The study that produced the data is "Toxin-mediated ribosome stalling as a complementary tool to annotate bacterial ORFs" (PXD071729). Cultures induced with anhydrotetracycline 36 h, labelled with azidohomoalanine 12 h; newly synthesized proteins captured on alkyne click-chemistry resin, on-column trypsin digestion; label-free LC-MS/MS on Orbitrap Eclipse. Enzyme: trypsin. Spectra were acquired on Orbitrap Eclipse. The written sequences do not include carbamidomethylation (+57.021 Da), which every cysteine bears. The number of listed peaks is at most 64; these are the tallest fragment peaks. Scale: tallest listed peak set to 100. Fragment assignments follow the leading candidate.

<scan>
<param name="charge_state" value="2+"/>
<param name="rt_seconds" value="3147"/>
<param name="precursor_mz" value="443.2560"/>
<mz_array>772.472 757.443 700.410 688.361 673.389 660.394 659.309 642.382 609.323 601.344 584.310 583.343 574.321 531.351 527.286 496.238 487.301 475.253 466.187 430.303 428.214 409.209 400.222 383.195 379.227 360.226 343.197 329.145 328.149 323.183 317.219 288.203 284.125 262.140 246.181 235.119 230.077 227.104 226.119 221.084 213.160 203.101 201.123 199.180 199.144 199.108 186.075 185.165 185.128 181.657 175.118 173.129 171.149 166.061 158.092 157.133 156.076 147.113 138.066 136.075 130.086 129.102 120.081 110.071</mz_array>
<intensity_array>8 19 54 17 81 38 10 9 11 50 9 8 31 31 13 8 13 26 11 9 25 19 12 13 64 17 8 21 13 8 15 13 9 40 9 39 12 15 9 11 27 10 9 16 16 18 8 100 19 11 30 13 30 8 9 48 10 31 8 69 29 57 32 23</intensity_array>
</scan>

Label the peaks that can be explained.
147.113 y1, 317.219 y3, 430.303 y4, 531.351 y5, 660.394 y6, 757.443 y7, 379.227 y7++, 226.119 b3, 129.102 y1-H2O, 130.086 y1-NH3, 642.382 y6-H2O

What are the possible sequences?
GAPETLGLK
How sure: near certain, 99%
Alternatives: none close
Further peaks fit a co-eluting peptide: LVVVDNVK (2+, m/z 443.27): 213.160 b2, 246.181 y2, 360.226 y3, 475.253 y4, 574.321 y5, 673.389 y6